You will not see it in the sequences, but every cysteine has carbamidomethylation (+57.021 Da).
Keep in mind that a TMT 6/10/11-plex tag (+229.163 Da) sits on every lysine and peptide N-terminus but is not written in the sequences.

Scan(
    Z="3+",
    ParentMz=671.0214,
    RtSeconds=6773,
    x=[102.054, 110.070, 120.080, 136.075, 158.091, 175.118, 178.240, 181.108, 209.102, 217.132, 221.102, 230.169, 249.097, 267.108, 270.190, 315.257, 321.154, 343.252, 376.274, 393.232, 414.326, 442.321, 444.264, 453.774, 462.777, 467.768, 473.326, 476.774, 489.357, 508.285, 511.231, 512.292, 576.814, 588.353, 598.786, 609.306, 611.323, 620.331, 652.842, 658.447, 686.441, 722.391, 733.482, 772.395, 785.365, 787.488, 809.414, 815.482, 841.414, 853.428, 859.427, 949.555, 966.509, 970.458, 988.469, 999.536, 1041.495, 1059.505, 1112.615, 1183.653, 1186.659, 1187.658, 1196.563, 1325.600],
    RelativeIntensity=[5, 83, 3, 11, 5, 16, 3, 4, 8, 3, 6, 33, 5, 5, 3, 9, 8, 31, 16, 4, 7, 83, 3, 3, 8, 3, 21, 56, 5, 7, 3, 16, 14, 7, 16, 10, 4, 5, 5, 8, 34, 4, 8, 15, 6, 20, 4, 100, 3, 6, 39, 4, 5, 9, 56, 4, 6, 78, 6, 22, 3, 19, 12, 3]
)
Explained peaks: 815.482 b5; 110.070 imm. H; 442.321 b2; 1059.505 y9; 476.774 b6²⁺; 988.469 y8; 859.427 y7; 686.441 b4; 230.169 intact tag; 343.252 b1; 787.488 a5; 175.118 y1; 598.786 y10²⁺; 512.292 b7²⁺; 772.395 y6; 576.814 b8²⁺; 1196.563 y10; 136.075 imm. Y; 315.257 a1; 970.458 y8-H2O; 209.102 internal HA; 658.447 a4; 321.154 y2-NH3; 508.285 y4; 414.326 a2; 785.365 y13²⁺; 1041.495 y9-H2O; 267.108 internal EH; 249.097 internal EH-H2O; 620.331 b9²⁺; 158.091 y1-NH3; 102.054 imm. E; 611.323 b9-H2O²⁺; 181.108 internal HA-CO; 120.080 imm. F; 841.414 y7-H2O; 1325.600 y11; 467.768 b6-H2O²⁺; 511.231 internal PFEH
Top hit: LVPFEHAESTYGLYR (confident)
Elemental formula: C91[13C]4H140N21[15N]O26
Calculated monoisotopic mass: 2010.0414 Da
Precursor mass error: +0.5 ppm
From protein: 6-phosphogluconolactonase (PGLS, A0ABI8AAY0)
Measured neutral mass: 2010.042 Da
Order not shown by the fragments: P3-F4, T10-Y11, G12-Y14

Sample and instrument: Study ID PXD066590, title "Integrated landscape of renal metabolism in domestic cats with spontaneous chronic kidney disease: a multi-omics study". The sample was sourced from Felis catus. The sample: material: kidney cortex. Proteolytic enzyme: trypsin. Instrument | Orbitrap Fusion Lumos.